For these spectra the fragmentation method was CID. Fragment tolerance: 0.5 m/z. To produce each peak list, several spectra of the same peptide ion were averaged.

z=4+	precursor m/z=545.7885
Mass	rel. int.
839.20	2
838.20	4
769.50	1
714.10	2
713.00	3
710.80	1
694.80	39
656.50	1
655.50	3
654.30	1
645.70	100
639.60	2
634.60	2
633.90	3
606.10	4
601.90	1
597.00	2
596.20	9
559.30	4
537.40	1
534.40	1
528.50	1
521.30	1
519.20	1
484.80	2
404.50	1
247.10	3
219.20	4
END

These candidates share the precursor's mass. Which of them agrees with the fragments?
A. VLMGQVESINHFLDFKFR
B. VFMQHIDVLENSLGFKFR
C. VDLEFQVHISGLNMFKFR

VFMQHIDVLENSLGFKFR, labeled B.

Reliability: confident, 99%
Annotation:
ion	m/z
a2	219.20
b2	247.10
y8++	484.80
y10++	606.10
y16+++	645.70
y17+++	694.80
y12++	713.00
y14++	838.20